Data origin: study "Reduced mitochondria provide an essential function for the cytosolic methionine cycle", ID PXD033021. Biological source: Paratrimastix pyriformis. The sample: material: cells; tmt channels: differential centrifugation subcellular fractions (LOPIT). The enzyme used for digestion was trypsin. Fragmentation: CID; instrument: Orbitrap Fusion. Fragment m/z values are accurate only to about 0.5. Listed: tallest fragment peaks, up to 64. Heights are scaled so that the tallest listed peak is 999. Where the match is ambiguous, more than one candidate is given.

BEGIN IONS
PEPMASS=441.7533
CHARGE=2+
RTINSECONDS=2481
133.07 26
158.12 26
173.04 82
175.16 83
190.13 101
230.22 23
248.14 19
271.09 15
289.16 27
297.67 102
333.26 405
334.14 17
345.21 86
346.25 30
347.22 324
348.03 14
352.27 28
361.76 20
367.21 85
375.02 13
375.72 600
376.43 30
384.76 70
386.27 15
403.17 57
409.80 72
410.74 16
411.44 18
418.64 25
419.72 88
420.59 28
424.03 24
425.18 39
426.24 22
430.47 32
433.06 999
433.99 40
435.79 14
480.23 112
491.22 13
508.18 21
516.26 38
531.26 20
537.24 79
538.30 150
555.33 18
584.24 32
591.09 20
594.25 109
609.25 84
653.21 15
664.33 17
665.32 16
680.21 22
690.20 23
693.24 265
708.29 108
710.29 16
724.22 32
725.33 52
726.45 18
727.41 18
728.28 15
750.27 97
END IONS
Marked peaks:
133.07 y1
190.13 y2
289.16 y3
403.17 y5
516.26 y6
367.21 b1
480.23 b2
537.24 b3
594.25 b4
297.67 b4²⁺
693.24 b5
347.22 b5²⁺
750.27 b6
375.72 b6²⁺
173.04 y2-NH3
433.06 p-H2O²⁺
ID: (tmt)-HIGGVGN
Confidence: 0.99
Chemical formula: C35[13C]4H64N11[15N]O11
Calculated monoisotopic mass: 881.4922 Da
Intensity explained: 61%
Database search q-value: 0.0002
Organism: Paratrimastix pyriformis
Observed mass: 881.492 Da